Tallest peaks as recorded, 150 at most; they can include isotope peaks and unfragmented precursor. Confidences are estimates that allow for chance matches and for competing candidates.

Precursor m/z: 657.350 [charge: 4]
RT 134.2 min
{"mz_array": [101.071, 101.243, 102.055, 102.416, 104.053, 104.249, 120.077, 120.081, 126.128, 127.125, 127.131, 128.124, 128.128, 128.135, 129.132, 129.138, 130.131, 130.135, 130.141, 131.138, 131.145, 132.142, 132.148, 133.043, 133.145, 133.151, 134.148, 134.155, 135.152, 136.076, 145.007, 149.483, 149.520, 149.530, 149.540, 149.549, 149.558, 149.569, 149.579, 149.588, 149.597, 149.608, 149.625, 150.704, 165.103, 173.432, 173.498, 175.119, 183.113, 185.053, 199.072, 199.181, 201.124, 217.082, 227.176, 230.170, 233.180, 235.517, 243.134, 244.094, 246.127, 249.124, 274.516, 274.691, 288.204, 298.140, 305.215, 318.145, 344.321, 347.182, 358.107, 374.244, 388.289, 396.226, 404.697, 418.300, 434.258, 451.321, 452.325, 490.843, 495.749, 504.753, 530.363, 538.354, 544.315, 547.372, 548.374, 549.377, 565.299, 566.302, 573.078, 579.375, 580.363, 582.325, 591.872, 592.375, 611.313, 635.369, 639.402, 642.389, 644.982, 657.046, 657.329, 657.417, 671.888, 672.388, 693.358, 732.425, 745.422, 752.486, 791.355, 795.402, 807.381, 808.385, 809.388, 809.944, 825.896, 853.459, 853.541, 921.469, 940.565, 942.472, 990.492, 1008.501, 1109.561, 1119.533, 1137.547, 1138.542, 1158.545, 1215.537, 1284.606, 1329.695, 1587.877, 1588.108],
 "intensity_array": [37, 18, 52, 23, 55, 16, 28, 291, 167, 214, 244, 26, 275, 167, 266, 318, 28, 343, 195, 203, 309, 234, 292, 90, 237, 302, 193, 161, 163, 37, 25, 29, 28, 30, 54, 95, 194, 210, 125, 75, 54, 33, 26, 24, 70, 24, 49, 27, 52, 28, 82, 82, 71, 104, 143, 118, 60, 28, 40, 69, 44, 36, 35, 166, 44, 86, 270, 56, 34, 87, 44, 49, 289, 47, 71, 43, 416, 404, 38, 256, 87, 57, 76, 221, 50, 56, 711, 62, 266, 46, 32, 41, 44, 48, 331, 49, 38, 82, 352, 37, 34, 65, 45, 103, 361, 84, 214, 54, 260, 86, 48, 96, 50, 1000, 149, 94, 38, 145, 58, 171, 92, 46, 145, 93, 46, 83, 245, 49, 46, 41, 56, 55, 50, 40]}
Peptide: (tmtpro)-EMQDLSEFC(cam)SDK(tmtpro)PK(tmtpro)
Probability: 0.99
PTMs: a TMTpro tag on the N-terminus, carbamidomethylation on C9, a TMTpro tag on K12 and a TMTpro tag on K14 | Backbone bonds with an ion: 12 of 13 | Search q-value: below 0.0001 | From protein: PAT complex subunit CCDC47 (Ccdc47, Q9D024) | Position in protein: 275-288 | Order not fixed by the main ion series: S10-D11
Peak annotations: 101.071 immonium Q | 102.055 immonium E | 104.053 immonium M | 120.081 immonium F | 126.128 reporter ion | 127.125 reporter ion | 127.131 reporter ion | 128.124 reporter ion | 128.128 reporter ion | 128.135 reporter ion | 129.132 reporter ion | 129.138 reporter ion | 130.131 reporter ion | 130.135 reporter ion | 130.141 reporter ion | 131.138 reporter ion | 131.145 reporter ion | 132.142 reporter ion | 132.148 reporter ion | 133.043 immonium C(cam) | 133.145 reporter ion | 133.151 reporter ion | 134.148 reporter ion | 134.155 reporter ion | 135.152 reporter ion | 183.113 int. LS-H2O | 199.072 int. SE-H2O | 201.124 int. LS | 217.082 int. SE | 244.094 int. QD | 274.691 y2 2+ | 305.215 whole tag | 434.258 b1 | 451.321 y1 | 452.325 y1 13C | 490.843 y3 2+ | 530.363 y2-H2O | 548.374 y2 | 549.377 y2 13C | 565.299 b2 | 566.302 b2 13C | 591.872 y5 2+ | 592.375 y5 2+ 13C | 635.369 int. SDK(tmtpro) | 671.888 y6 2+ | 672.388 y6 2+ 13C | 693.358 b3 | 732.425 int. SDK(tmtpro)P | 745.422 y7 2+ | 791.355 b4-NH3 | 795.402 int. C(cam)SDK(tmtpro) | 808.385 b4 | 809.388 b4 13C | 809.944 y8 2+ | 853.459 y9 2+ | 921.469 b5 | 990.492 b6-H2O | 1008.501 b6 | 1119.533 b7-H2O | 1137.547 b7 | 1138.542 b7 13C | 1284.606 b8

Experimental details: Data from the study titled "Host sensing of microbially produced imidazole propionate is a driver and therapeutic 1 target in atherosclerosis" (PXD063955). The biological source of the sample is Mus musculus. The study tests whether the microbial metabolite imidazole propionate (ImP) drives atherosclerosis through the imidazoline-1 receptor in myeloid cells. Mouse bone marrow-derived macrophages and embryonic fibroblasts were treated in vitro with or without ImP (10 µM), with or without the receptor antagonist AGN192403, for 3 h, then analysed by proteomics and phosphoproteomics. Proteolysis: trypsin. Note that the data were acquired on Orbitrap Fusion with HCD fragmentation.